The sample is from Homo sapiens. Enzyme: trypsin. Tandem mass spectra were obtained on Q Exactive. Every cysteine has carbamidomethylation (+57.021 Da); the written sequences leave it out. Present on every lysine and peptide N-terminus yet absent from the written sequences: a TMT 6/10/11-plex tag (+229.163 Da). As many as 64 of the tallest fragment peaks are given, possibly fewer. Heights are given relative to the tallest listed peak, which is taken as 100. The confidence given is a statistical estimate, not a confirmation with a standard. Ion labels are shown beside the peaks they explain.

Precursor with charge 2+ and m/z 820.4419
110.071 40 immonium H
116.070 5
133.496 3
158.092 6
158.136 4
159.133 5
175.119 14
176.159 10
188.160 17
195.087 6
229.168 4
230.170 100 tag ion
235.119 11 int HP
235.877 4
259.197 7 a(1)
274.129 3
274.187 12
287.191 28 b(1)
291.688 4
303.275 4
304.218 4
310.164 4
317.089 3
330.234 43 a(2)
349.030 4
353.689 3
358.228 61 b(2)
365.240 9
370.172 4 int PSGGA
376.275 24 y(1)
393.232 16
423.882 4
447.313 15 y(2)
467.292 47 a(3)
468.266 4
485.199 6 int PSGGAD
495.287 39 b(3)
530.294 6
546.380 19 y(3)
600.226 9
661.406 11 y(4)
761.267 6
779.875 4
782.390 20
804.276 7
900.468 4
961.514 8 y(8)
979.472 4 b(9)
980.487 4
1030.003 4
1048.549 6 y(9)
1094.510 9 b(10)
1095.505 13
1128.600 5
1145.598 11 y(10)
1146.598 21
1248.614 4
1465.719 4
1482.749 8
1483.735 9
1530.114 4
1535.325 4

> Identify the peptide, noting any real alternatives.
{"GAHPSGGADDVAK": 0.99}